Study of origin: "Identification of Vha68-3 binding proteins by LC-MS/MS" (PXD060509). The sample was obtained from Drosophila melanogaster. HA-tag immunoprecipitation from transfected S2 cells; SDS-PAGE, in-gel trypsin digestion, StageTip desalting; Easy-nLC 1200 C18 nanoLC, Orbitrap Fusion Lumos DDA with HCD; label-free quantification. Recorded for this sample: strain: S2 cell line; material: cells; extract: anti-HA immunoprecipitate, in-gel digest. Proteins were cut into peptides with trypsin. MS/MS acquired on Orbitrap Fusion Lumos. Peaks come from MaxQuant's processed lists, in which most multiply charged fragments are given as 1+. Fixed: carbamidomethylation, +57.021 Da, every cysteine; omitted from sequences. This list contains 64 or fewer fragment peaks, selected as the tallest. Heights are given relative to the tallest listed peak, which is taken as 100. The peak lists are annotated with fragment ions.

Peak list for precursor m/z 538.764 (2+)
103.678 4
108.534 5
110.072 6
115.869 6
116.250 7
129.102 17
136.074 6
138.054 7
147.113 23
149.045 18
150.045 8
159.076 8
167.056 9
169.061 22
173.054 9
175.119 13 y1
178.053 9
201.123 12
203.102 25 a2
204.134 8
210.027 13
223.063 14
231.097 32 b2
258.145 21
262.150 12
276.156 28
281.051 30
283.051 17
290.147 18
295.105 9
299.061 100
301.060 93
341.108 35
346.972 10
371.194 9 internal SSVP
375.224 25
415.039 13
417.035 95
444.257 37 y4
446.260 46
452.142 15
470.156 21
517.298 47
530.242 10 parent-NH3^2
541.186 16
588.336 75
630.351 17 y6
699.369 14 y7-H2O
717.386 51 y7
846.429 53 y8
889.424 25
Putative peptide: TEESSVPATR 99%
Formula: C43H73N13O19
Bonds covered: 5 of 9
Protein match: Kinesin-like protein (pav, Q8SXT9)
Location: 713-722
Species: Drosophila melanogaster